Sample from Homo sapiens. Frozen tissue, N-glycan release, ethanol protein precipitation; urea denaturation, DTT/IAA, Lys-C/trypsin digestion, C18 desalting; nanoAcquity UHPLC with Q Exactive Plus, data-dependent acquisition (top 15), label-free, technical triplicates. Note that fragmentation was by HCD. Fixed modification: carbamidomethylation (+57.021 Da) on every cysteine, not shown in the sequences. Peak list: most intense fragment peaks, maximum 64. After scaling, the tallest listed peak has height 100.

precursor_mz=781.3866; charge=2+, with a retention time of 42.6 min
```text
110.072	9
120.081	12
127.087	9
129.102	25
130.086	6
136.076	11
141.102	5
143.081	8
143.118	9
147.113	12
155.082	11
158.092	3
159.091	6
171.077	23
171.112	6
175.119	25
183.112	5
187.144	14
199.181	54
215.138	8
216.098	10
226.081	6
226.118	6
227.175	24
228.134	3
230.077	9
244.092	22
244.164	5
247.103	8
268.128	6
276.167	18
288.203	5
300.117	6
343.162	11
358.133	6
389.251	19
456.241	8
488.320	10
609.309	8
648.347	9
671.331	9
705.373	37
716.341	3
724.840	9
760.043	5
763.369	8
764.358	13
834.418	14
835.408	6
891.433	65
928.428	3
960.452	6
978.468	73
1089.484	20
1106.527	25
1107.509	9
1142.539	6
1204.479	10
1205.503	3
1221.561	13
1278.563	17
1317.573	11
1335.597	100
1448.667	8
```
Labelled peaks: 143.118 = int. LG-28; 158.092 = y1-17; 171.112 = int. LG; 175.119 = y1; 187.144 = int. IT-28; 199.181 = a2; 215.138 = int. IT; 216.098 = int. QS; 227.175 = b2; 228.134 = int. LGG; 230.077 = int. GGN(deam); 244.092 = int. N(deam)Q; 276.167 = y2; 343.162 = int. LGGN(deam); 358.133 = int. GGN(deam)Q; 389.251 = y3; 456.241 = b5; 488.320 = y4; 648.347 = y5; 671.331 = b7; 705.373 = y6; 716.341 = y14-17^2; 724.840 = y14^2; 834.418 = y7; 891.433 = y8; 960.452 = y9-18; 978.468 = y9; 1089.484 = y10-17; 1106.527 = y10; 1221.561 = y11; 1278.563 = y12; 1317.573 = y13-18; 1335.597 = y13; 1448.667 = y14
Rank 1: ILGGN(deam)QSGEGCVITR (confident, 98%)
Molecular formula: C63H108N20O24S | Calculated monoisotopic mass: 1560.7566 Da | Mass error: +1.3 ppm | Cleavages seen: 14 of 14 | From protein: Acid ceramidase (ASAH1, Q13510) | Location: 282-296 | Organism: Homo sapiens | Order taken from the database: none